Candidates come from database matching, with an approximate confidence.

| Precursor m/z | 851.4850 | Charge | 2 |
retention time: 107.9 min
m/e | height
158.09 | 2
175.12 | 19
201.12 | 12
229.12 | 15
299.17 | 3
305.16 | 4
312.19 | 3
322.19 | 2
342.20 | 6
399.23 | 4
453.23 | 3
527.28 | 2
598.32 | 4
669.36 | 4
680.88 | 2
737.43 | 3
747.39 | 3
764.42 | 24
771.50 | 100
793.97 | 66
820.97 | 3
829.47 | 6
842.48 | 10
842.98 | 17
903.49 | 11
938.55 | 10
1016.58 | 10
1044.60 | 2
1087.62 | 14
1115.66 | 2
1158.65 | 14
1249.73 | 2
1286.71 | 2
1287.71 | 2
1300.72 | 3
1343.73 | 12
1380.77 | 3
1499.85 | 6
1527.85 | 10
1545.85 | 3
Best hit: DLLGQAAIRPLTMFR, probability 0.99
Modifications: none | Formula: C76H128N22O20S | Theoretical neutral mass: 1700.9396 Da | Share of listed intensity explained: 72% | Backbone bonds with an ion: 11 of 14 | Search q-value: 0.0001 | Measured neutral mass: 1700.955 Da
Ions assigned:
793.97 → y_14^2
764.42 → y_6
175.12 → y_1
842.98 → precursor-17^2
229.12 → b_2
1087.62 → y_9-17
1158.65 → y_10-17
201.12 → a_2
1343.73 → y_12-17
903.49 → y_7-17
1527.85 → b_14
842.48 → precursor-18^2
1016.58 → y_8-17
938.55 → b_9
1499.85 → a_14
342.20 → b_3
598.32 → b_6
305.16 → y_2-17
669.36 → b_7
399.23 → b_4
747.39 → y_6-17
299.17 → internal LGQ
1380.77 → b_13
737.43 → y_13^2
453.23 → y_3
312.19 → internal PLT
1287.71 → y_11-17+i
527.28 → b_5
1249.73 → b_12
680.88 → y_12^2
1286.71 → y_11-17
322.19 → y_2
158.09 → y_1-17

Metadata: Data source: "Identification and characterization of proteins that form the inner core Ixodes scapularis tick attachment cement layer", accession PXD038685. Species listed for the study: Ixodes scapularis and Oryctolagus cuniculus. Protease used: trypsin. Spectra were acquired on Q Exactive HF.